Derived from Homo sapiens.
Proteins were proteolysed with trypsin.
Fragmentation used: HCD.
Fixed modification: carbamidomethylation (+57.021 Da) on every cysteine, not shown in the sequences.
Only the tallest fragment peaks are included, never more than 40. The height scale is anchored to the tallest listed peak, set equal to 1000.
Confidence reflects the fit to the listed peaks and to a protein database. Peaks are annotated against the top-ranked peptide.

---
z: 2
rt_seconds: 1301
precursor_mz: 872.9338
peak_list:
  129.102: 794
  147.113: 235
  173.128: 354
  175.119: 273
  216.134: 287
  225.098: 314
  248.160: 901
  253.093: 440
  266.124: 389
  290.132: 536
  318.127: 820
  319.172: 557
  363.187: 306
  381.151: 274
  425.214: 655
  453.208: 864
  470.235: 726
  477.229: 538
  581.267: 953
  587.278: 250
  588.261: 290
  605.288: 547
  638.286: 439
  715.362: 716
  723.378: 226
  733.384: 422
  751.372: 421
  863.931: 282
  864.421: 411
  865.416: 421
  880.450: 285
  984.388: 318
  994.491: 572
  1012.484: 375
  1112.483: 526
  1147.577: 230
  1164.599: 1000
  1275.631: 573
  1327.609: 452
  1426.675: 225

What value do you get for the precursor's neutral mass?
Evaluating 2 × (m/z − 1.00728) gives 1743.853 Da.

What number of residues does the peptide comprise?
It has 15 residues.

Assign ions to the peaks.
y1-H2O at 129.102; y1 at 147.113; a2 at 173.128; int DH-CO at 225.098; y2 at 248.160; int DH at 253.093; int HQ at 266.124; y3 at 363.187; int DHQ at 381.151; a4 at 425.214; b4 at 453.208; y4 at 477.229; b5 at 581.267; y5-H2O at 587.278; y5-NH3 at 588.261; y5 at 605.288; b6 at 638.286; y12++ at 715.362; a7 at 723.378; y6 at 733.384; b7 at 751.372; precursor-H2O++ at 863.931; precursor-NH3++ at 864.421; b8 at 865.416; y7 at 880.450; y8 at 994.491; b9 at 1012.484; y10-NH3 at 1147.577; y10 at 1164.599; y11-NH3 at 1275.631

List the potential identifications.
SLDHQGINFKQNDTK (prob. 99%)

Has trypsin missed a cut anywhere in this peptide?
Missed cleavages: 1; C-terminal to K10.